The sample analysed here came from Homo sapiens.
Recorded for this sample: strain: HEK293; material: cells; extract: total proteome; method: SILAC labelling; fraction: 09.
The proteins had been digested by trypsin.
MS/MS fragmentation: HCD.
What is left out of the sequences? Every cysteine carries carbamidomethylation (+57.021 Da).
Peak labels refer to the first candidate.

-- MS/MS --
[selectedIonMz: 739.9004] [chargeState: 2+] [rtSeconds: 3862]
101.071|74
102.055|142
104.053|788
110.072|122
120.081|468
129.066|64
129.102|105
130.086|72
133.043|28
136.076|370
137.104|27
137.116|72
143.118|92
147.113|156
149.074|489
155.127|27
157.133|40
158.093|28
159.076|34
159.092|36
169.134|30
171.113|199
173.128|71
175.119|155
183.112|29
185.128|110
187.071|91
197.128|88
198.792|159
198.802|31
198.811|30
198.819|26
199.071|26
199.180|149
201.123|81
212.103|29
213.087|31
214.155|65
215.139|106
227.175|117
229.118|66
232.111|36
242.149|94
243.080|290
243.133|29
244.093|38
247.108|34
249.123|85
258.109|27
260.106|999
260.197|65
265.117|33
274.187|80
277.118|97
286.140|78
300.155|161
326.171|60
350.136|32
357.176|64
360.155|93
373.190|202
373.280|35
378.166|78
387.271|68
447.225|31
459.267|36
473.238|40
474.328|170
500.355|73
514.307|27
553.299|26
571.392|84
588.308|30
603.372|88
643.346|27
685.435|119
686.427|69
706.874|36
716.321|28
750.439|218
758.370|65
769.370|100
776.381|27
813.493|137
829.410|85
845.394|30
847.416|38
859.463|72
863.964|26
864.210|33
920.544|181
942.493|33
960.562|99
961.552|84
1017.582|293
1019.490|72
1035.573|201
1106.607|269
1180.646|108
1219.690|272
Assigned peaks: 147.11 (y1+), 260.20 (y2+), 373.28 (y3+), 474.33 (y4+), 603.37 (y5+), 750.44 (y6+), 920.54 (y8+), 1035.57 (y9+), 1106.61 (y10+), 1219.69 (y11+), 260.11 (b2+), 373.19 (b3+), 129.10 (y1-H2O+), 130.09 (y1-NH3+), 243.08 (b2-NH3+), 232.11 (a2+), 143.12 (internal-GI-CO), 157.13 (internal-LA-CO), 159.08 (internal-AD-CO), 171.11 (internal-GI), 185.13 (internal-LA), 187.07 (internal-AD), 197.13 (internal-TL-H2O), 199.18 (internal-LI-CO), 214.16 (internal-QL-CO), 215.14 (internal-TL), 227.18 (internal-LI), 242.15 (internal-QL), 244.09 (internal-ADG), 249.12 (internal-FE-CO), 277.12 (internal-FE), 286.14 (internal-DGI), 300.16 (internal-LAD), 357.18 (internal-LADG), 360.16 (internal-FET-H2O), 378.17 (internal-FET), 447.23 (internal-GIFE), 101.07 (imm. Q), 102.06 (imm. E), 104.05 (imm. M), 120.08 (imm. F)
Assignment: MQLADGIFETLIK [near certain]
Monoisotopic mass: 1477.7851 Da
Error: +0.8 ppm
Explained intensity: 61%
From protein: Centrosome-associated protein 350 (CEP350, Q5VT06)
Measured neutral mass: 1477.786 Da
Stretches of unproven order: M1-Q2, G6-I7